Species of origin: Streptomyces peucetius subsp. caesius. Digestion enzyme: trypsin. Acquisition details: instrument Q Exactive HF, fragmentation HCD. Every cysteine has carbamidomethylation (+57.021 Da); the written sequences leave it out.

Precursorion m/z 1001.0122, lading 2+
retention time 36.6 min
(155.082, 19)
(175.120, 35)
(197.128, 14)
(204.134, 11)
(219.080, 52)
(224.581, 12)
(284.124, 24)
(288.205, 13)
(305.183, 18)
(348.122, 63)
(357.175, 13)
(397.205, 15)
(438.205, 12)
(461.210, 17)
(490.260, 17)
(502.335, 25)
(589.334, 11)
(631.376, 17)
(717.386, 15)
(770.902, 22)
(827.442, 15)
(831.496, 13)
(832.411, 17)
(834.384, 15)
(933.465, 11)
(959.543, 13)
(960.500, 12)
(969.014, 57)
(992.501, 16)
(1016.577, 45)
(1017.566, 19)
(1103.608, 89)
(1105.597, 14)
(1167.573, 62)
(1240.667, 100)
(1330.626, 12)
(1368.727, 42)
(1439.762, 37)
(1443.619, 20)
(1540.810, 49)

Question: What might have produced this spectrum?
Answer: M[Oxidation]AEITAQHSGQTVETIIR [99%]

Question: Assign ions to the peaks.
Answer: {"175.12": "y1", "288.21": "y2", "502.34": "y4", "631.38": "y5", "831.50": "y7", "1016.58": "y9", "1103.61": "y10", "1240.67": "y11", "1368.73": "y12", "1439.76": "y13", "1540.81": "y14", "770.90": "y14++", "219.08": "b2", "348.12": "b3", "461.21": "b4", "155.08": "b2-CH4SO", "284.12": "b3-CH4SO", "969.01": "prec-CH4SO++", "992.50": "prec-NH3++"}

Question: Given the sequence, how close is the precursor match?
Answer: Using the theoretical m/z of 1001.0071, one obtains an error of +5.1 ppm.

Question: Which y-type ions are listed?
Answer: y1, y2, y4, y5, y7, y9, y10, y11, y12, y13 and y14.

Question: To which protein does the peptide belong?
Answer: ATP-dependent Clp protease proteolytic subunit (clpP, A0ABY6IHH4), residues 147 to 164.

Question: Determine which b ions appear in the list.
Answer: b2, b3 and b4.